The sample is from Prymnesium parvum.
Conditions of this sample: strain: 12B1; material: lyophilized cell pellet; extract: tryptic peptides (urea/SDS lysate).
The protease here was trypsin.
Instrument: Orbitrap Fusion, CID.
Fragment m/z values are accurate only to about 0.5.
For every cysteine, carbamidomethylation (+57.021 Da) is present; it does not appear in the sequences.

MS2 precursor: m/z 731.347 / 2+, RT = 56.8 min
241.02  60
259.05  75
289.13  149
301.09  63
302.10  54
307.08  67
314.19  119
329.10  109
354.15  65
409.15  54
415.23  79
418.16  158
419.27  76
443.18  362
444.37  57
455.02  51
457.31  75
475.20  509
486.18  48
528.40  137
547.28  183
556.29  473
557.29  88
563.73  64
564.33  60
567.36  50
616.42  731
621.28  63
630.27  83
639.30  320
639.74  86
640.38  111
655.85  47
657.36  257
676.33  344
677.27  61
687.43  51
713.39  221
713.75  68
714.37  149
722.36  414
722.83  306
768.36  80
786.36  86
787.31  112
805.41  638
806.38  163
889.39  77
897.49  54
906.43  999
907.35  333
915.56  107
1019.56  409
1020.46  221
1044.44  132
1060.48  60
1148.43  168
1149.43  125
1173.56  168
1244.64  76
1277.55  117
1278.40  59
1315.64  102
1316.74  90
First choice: LAEELTEEEEAAK (confident)
Formula: C61H100N14O27
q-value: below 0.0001
Protein: Ion transport domain-containing protein (AB1Y20_002365, A0AB34J8Y3)
Protein's organism: Prymnesium parvum
Measured neutral mass: 1460.679 Da
What each peak is:
ion	m/z
y8	906.43
y7	805.41
b5	556.29
prec-H2O(2+)	722.36
y9	1019.56
b4	443.18
y6	676.33
y8 iso1	907.35
y11(2+) or b6-H2O	639.30
b6	657.36
y9 iso1	1020.46
y5	547.28
b10	1173.56
y10	1148.43
y7 iso1	806.38
y4	418.16
y3	289.13
a5	528.40
b9	1044.44
y10 iso1	1149.43
b3	314.19
y11	1277.55
y7-H2O	787.31
b8	915.56
b12	1315.64
b12 iso1	1316.74
b5 iso1	557.29
b7	786.36
y11-H2O(2+)	630.27
b7-H2O	768.36
a4	415.23
y8-NH3	889.39
b11	1244.64
y6 iso1	677.27
y11 iso1	1278.40
b4 iso1	444.37
b8-H2O	897.49